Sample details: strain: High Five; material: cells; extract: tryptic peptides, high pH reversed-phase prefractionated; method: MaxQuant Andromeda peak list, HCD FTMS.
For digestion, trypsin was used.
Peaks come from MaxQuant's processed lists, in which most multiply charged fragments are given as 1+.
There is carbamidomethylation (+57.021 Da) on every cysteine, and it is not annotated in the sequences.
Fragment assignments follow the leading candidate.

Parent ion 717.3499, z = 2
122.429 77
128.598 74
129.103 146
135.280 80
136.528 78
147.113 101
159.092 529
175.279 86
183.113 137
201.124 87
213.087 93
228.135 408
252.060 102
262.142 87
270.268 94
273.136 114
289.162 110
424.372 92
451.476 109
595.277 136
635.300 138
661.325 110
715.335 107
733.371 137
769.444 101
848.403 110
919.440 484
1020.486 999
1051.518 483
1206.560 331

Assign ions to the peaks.
* 1020.49 = y9
* 159.09 = imm W
* 919.44 = y8
* 228.14 = b2
* 1206.56 = y10
* 129.10 = y1-H2O
* 635.30 = b11-H2O(2+)
* 733.37 = y6
* 595.28 = y10-NH3(2+)
* 848.40 = y7
* 147.11 = y1
* 262.14 = y2

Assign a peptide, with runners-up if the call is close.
{"LNWTADVKDEDK": 0.99}

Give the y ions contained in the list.
y1, y2, y6, y7, y8, y9 and y10.

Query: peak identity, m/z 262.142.
For m/z 262.142, the assignment is y2: the last 2 residues (DK), charge 1+.

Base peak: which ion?
The identity of the m/z 1020.486 peak is y9: the last 9 residues (TADVKDEDK), charge 1+.